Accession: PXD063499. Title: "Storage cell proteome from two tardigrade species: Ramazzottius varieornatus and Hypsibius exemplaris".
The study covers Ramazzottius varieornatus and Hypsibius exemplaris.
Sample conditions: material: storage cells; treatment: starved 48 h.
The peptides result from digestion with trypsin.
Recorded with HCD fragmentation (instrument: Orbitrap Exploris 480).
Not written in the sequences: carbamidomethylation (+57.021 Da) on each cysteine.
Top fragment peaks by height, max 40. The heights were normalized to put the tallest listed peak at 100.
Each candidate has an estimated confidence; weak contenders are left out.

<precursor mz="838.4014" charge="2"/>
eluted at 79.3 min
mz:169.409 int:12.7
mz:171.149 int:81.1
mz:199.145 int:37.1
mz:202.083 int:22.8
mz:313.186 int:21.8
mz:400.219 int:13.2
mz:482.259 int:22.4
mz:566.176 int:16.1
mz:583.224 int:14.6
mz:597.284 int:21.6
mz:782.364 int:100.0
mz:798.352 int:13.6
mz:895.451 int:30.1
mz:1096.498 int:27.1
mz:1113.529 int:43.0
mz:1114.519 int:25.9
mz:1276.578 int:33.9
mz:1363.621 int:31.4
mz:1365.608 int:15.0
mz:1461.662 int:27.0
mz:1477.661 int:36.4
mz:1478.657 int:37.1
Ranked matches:
  VVNSYW[+31.9898]IGQDSTFK | strong
Modified residues: dioxidation on W6; Monoisotopic mass: 1674.7890 Da; Precursor mass error: -0.4 ppm; Bond coverage: 8 of 13; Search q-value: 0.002
Identified fragments:
mz:169.409 int:12.7 = ?
mz:171.149 int:81.1 = a2
mz:199.145 int:37.1 = b2
mz:202.083 int:22.8 = internal NS
mz:313.186 int:21.8 = b3
mz:400.219 int:13.2 = b4
mz:482.259 int:22.4 = y4
mz:566.176 int:16.1 = ?
mz:583.224 int:14.6 = ?
mz:597.284 int:21.6 = y5
mz:782.364 int:100.0 = y7
mz:798.352 int:13.6 = ?
mz:895.451 int:30.1 = y8
mz:1096.498 int:27.1 = y9-17
mz:1113.529 int:43.0 = y9
mz:1114.519 int:25.9 = ?
mz:1276.578 int:33.9 = y10
mz:1363.621 int:31.4 = y11
mz:1365.608 int:15.0 = b12-17
mz:1461.662 int:27.0 = ?
mz:1477.661 int:36.4 = y12
mz:1478.657 int:37.1 = y12 iso1